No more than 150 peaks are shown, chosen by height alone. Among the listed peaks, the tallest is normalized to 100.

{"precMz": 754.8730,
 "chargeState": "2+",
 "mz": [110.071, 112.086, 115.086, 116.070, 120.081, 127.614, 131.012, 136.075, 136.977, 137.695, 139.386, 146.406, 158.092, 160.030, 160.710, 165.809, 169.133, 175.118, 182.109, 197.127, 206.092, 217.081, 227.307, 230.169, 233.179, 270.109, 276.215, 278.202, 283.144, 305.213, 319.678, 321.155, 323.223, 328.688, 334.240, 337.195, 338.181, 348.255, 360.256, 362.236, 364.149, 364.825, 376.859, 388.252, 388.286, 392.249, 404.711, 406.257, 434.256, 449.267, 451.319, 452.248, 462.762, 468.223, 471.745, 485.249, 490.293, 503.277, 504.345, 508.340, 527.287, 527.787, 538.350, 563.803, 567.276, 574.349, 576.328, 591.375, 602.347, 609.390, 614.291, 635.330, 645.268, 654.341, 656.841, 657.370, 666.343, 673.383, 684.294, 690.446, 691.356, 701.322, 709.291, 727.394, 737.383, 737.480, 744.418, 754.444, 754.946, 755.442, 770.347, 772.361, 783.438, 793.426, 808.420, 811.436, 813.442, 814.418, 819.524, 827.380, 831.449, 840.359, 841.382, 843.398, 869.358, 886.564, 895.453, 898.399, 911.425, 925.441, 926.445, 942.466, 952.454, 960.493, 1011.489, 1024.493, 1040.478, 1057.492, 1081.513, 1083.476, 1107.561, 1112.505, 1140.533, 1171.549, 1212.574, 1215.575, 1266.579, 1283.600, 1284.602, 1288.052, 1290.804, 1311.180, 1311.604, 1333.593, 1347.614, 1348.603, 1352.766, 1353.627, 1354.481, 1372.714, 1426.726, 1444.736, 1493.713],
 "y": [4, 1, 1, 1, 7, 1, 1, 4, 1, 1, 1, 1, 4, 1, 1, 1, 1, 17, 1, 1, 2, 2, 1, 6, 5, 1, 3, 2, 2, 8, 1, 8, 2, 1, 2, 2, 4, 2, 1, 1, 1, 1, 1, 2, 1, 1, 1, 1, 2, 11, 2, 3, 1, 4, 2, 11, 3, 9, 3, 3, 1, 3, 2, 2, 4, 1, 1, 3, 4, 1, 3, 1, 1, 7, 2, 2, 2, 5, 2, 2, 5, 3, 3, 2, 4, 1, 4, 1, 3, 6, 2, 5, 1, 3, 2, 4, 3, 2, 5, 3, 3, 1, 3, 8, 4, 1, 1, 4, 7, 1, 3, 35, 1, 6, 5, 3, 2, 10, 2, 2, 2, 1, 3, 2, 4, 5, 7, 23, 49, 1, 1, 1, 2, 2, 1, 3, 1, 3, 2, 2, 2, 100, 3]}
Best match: [+304.2071]-M[+15.9949]DVAASEFYR 99%
PTMs: a TMTpro tag on the N-terminus and oxidation on M1
Chemical formula: C60[13C]7H102N14[15N]2O21S
Monoisotopic mass: 1507.7302 Da
Precursor mass error: +0.8 ppm
Share of listed intensity explained: 31%
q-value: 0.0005
Observed mass: 1507.731 Da
Cleavage: one end was not made by the enzyme
Order taken from the database: none
Peak labels: 175.12 -> y1 +R, 338.18 -> y2 +Y, 485.25 -> y3 +F, 614.29 -> y4 +E, 701.32 -> y5 +S, 772.36 -> y6 +A, 843.40 -> y7 +A, 942.47 -> y8 +V, 1057.49 -> y9 +D, 452.25 -> b1 +[+304.2071]-M[+15.9949], 567.28 -> b2 +D, 666.34 -> b3 +V, 737.38 -> b4 +A, 808.42 -> b5 +A, 895.45 -> b6 +S, 1024.49 -> b7 +E, 1171.55 -> b8 +F, 158.09 -> y1-NH3, 321.16 -> y2-NH3, 468.22 -> y3-NH3, 684.29 -> y5-NH3, 925.44 -> y8-NH3, 503.28 -> b2-CH4SO, 602.35 -> b3-CH4SO, 673.38 -> b4-CH4SO, 744.42 -> b5-CH4SO, 831.45 -> b6-CH4SO, 960.49 -> b7-CH4SO, 1107.56 -> b8-CH4SO, 364.15 -> int(SEF), 112.09 -> imm R-NH3, 120.08 -> imm F, 136.08 -> imm Y, 305.21 -> intact tag

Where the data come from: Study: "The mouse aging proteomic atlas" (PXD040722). Species of origin: Mus musculus. The sample: strain: C57BL/6J; genotype: wild type; mixed in run: ages 6, 15, 24 and 30 months. The enzyme used for digestion was trypsin. Measurements were performed with Orbitrap Fusion Lumos as the instrument.